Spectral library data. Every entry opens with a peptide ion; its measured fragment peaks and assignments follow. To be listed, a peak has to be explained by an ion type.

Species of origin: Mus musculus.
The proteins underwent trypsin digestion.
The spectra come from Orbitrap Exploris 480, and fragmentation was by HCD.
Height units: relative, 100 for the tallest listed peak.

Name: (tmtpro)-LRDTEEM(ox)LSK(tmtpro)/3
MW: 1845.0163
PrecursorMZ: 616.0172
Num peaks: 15
305.216 27 intact tag
345.220 10 b3++
451.323 54 y1
460.268 13 b5++
524.787 32 b6++
538.356 46 y2
594.685 100 p-CH4SO+++
651.441 20 y3
672.405 10 b3-NH3
902.496 15 b5-NH3
1020.573 10 a6
1031.542 13 b6-NH3
1048.569 18 b6
1131.606 9 b7-CH4SO
1331.727 9 b9-CH4SO
Confidence in the match: near certain

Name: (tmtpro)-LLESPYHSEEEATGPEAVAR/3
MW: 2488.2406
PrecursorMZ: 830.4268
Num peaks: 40
175.120 61 y1
225.100 15 internal HS
246.158 9 y2
305.216 22 intact tag
390.306 10 a1
416.265 23 y4
418.302 34 b1
531.386 33 b2
572.825 22 b7++
607.337 9 b8-H2O++
616.341 34 b8++
632.434 10 a3
642.362 18 y6
660.430 55 b3
671.856 8 b9-H2O++
680.862 15 b9++
699.383 43 y7
729.454 26 b4-H2O
732.846 9 y14-H2O++
741.851 11 y14++
742.352 12 y14++ M+1
745.386 10 b10++
745.887 11 b10++ M+1
747.463 87 b4
800.432 38 y8
809.904 19 b11++
871.469 47 y9
979.584 32 a6
982.504 8 y10-H2O
1000.513 41 y10
1007.581 83 b6
1111.544 10 y11-H2O
1129.556 39 y11
1240.590 13 y12-H2O
1258.598 44 y12
1327.625 10 y13-H2O
1345.632 100 y13
1482.686 20 y14
1742.812 9 y16
1743.811 18 y16 M+1
Confidence in the match: near certain